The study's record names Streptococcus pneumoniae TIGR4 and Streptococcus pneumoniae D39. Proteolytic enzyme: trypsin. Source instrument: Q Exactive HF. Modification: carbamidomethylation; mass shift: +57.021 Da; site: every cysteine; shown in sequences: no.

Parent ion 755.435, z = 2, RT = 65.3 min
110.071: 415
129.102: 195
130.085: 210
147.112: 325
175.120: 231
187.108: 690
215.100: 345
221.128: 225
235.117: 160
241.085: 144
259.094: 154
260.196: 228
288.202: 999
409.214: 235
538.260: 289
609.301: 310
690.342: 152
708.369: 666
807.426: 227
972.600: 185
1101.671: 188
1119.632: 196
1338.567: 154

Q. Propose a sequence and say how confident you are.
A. TGLHEAVVTGTALIK (prob. 99%)

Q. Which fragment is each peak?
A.
immonium H	110.071
y1-H2O	129.102
y1-NH3	130.085
y1	147.112
y2	260.196
b4	409.214
b5	538.260
b6	609.301
b7	708.369
b8	807.426
y10	972.600
y11	1101.671

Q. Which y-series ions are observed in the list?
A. y1, y2, y10 and y11.

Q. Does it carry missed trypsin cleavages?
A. The peptide contains none.

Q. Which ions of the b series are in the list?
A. b4, b5, b6, b7 and b8.